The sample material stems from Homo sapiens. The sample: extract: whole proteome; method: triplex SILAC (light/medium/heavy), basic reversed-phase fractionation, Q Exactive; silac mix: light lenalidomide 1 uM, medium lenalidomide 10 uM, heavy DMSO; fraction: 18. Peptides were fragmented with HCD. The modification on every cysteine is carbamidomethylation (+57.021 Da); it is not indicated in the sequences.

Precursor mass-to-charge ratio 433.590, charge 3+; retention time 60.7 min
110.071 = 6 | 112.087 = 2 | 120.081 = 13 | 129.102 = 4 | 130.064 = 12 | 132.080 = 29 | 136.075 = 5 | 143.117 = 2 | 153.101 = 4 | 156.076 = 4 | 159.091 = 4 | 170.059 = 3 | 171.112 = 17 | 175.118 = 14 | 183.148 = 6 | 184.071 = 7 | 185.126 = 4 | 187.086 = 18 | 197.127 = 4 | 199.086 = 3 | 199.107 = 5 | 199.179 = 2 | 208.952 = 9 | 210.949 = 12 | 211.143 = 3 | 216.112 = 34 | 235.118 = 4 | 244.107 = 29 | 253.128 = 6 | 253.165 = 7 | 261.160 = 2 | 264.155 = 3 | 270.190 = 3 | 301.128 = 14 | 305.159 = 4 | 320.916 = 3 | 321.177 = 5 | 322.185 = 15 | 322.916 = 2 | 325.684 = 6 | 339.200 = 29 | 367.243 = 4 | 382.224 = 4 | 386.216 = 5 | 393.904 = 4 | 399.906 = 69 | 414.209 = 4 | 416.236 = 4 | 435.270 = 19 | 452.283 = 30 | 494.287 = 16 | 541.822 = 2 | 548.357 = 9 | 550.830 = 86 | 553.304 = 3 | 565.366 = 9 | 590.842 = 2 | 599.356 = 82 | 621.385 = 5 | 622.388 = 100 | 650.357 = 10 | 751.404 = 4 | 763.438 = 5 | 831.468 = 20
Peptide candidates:
1) TPLRPGELLFR (prob. 0.99)
Modified residues: none
Bond coverage: 9 of 10
Protein match: Histone-lysine N-methyltransferase SMYD3 (SMYD3, Q9H7B4)
Location: 22-32
Organism: Homo sapiens
Residues whose order the peaks leave open: P5-G6
Annotation:
ion	m/z
R-NH3 immonium	112.087
F immonium	120.081
a2	171.112
y1	175.118
b2	199.107
y2-NH3	305.159
y2	322.185
y5++	339.200
internal PLR	367.243
y10+++	399.906
y7++	416.236
y3	435.270
y8++	494.287
y9-H2O++	541.822
y4	548.357
y9++	550.830
y10-NH3++	590.842
y10++	599.356
internal PLRPGE	650.357
b7	751.404
y7	831.468